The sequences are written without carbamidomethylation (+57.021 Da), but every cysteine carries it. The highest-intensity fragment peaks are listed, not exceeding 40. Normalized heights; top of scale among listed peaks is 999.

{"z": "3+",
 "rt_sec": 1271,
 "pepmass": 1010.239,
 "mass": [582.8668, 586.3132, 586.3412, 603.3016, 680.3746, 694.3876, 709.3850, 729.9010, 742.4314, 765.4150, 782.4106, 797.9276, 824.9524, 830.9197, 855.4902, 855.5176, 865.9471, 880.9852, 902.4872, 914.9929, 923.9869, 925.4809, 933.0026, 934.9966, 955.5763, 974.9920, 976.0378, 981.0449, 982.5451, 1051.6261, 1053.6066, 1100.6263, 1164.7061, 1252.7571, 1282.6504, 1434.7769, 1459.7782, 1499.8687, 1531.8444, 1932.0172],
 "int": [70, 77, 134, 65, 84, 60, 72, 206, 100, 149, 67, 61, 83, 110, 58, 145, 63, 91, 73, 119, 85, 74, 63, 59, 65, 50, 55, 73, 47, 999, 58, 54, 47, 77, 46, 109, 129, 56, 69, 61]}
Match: VIIAGAGGAAHLPGMAAAFTSLPVLGVPVQSR (confidence 90%)
Chemical formula: C137H226N38O37S; Calculated monoisotopic mass: 3027.6692 Da; Intensity explained: 51%; Bonds covered: 8 of 31; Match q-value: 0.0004; Order taken from the database: V1-A16, F19-S21, P23-V24, G26-V27, P28-R32
Assigned peaks: 586.3412: y5, 742.4314: y7, 855.5176: y8, 1051.6261: y10, 1164.7061: y11, 582.8668: y11++, 1499.8687: y14, 694.3876: b16++, 729.9010: b17++, 765.4150: b18++, 933.0026: b21++, 923.9869: b21-H2O++

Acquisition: Sample conditions: organism: Vibrio parahaemolyticus; strain: RIMD2210633. Protease: trypsin.